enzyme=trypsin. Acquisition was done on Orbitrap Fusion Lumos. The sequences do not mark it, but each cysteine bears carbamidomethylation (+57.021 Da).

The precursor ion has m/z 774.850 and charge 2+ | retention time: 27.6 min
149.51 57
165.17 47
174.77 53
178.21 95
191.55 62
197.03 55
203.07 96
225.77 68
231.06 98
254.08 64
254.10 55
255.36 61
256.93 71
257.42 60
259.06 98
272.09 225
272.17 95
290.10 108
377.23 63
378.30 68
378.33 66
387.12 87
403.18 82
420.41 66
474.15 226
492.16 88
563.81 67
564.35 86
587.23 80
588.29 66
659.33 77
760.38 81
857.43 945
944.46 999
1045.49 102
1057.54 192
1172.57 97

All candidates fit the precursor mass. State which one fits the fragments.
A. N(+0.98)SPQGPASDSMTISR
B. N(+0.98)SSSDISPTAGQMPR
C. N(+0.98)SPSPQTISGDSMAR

B fits best. The matched b and y ions number 1 for A, 11 for B and 1 for C.

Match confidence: confident, 98%
Assignments:
- 203.07: b2
- 272.09: b3-H2O
- 272.17: y2
- 290.10: b3
- 403.18: int(SSDI)
- 474.15: b5-H2O
- 492.16: b5
- 587.23: b6-H2O
- 588.29: y5
- 659.33: y6
- 760.38: y7
- 857.43: y8
- 944.46: y9
- 1057.54: y10
- 1172.57: y11